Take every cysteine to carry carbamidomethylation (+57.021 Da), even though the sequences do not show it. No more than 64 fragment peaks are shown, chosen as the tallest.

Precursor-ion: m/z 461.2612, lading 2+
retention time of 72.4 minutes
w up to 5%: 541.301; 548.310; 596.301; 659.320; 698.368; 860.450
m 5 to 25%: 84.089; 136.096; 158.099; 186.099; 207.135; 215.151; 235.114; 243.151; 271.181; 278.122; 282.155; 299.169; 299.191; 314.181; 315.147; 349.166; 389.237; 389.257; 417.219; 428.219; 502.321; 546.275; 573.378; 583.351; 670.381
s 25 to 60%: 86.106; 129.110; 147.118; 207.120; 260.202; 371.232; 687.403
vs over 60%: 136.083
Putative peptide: AYNAIELK
Assignment confidence: confident
Alternatives: none found
Modified residues: none
Theoretical neutral mass: 920.4967 Da
Mass error: +12.0 ppm
Intensity explained: 43%
Bonds covered: 6 of 7
Protein's organism: Helicobacter pylori
Annotated peaks:
  147.118 y1
  207.120 a2
  235.114 b2
  243.151 y4-NH3^2
  260.202 y2
  314.181 int. AIE
  349.166 b3
  371.232 y3-H2O
  389.237 y3
  417.219 y7-NH3^2
  428.219 int. NAIE
  502.321 y4
  573.378 y5
  670.381 y6-NH3
  687.403 y6

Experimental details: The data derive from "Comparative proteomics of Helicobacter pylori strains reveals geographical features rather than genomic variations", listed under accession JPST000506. Recorded for this sample: organism: Helicobacter pylori. The digesting enzyme was trypsin.